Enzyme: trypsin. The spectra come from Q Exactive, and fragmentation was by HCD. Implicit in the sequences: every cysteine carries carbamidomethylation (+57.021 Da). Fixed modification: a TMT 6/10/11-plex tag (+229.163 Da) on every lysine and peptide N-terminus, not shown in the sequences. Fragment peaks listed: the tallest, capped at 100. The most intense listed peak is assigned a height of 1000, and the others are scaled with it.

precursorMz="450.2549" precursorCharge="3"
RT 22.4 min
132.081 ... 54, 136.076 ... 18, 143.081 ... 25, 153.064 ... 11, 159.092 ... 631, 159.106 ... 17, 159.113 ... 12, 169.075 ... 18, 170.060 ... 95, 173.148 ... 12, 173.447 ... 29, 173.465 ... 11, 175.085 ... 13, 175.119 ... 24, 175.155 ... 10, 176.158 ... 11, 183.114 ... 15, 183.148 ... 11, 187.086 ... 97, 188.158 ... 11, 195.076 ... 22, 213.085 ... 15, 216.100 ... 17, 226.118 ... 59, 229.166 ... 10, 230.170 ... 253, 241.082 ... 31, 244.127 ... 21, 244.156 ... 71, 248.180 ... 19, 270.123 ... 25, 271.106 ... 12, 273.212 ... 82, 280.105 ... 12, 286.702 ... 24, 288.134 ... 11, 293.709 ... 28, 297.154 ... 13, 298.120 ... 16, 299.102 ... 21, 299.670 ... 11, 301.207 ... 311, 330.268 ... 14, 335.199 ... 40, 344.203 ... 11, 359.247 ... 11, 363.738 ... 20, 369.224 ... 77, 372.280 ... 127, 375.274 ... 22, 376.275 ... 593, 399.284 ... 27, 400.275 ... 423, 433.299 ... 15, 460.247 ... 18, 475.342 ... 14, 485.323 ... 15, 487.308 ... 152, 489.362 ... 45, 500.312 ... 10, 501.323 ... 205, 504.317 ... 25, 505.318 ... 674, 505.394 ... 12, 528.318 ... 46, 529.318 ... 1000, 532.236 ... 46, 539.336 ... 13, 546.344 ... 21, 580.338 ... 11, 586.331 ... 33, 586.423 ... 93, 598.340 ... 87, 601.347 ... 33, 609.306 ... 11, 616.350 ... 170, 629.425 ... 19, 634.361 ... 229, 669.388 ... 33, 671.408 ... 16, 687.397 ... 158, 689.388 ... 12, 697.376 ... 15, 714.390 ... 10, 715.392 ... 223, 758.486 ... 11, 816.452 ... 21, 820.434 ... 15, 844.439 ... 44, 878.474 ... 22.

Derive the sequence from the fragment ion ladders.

Precursor at m/z 450.2549 and 3+, hence neutral mass 1347.743 Da.

For the y series, read from the C-terminus and start from water plus a proton (19.018):
y1 376.275: +357.257 = K(+229.16)
y2 505.318: +129.043 = E
y3 634.361: +129.043 = E
y4 820.434: +186.073 = W
Between the last y ion and the whole peptide (MH+): 528.32 = a gap that may be L/I + W, after taking off the terminal +229.16 (this step gives no order)

b series (read from the N-terminus; start 1.007, a proton):
b1 301.207: +300.200 = A with the terminal +229.16
b2 400.275: +99.068 = V
b3 529.318: +129.043 = E
b4 715.392: +186.074 = W
b5 844.439: +129.047 = E
How far from the last b ion to MH+ minus water? 486.30 = a gap that may be E + K(+229.16) (this step gives no order)

Spectrum assigned to AVEWEEK (calc. 1347.744 Da).

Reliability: 98%
Assigned peaks:
  159.09 immonium W
  230.17 tag ion
  244.16 y2-H2O++
  273.21 a1+
  301.21 b1+
  359.25 y1-NH3+
  372.28 a2+
  376.28 y1+
  400.28 b2+
  487.31 y2-H2O+
  501.32 a3+
  505.32 y2+
  529.32 b3+
  616.35 y3-H2O+
  634.36 y3+
  687.40 a4+
  715.39 b4+
  820.43 y4+
  844.44 b5+